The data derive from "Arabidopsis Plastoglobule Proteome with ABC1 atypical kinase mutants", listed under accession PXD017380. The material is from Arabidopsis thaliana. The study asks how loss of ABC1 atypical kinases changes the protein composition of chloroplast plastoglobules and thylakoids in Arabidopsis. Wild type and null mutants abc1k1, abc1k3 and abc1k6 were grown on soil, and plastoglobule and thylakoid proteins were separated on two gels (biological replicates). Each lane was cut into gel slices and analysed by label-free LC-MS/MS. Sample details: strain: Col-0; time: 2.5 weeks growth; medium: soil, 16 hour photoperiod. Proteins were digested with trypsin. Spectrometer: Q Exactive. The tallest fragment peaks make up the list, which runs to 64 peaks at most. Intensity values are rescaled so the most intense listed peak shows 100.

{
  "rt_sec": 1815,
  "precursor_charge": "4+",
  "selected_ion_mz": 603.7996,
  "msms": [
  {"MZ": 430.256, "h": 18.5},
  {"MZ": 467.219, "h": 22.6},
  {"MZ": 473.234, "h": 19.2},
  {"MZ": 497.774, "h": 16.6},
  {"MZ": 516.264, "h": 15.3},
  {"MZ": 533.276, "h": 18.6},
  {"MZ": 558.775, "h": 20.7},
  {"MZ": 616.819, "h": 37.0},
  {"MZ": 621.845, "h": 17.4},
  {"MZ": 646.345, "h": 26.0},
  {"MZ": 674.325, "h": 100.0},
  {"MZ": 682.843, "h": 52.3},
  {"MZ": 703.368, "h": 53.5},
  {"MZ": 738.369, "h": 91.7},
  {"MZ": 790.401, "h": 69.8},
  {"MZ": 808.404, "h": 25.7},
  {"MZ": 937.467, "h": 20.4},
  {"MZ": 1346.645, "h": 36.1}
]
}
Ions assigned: 646.35 -> y6; 703.37 -> y7 +G; 790.40 -> y8 +S; 937.47 -> y9 +F; 533.28 -> y10^2+ +Q; 808.40 -> b7; 473.23 -> b8^2+ +H; 616.82 -> b11^2+ +STV; 674.33 -> b12^2+ +D; 738.37 -> b13^2+ +Q; 558.78 -> b10-17^2+
Best candidate: RANGYFVHSTVDQFSGESSPVK (90%)
PTMs: none; Intensity explained: 73%; Cleavages seen: 8 of 21; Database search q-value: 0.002; Measured neutral mass: 2411.169 Da; Residues the ladder does not order: R1-V7, S9-V11, E17-K22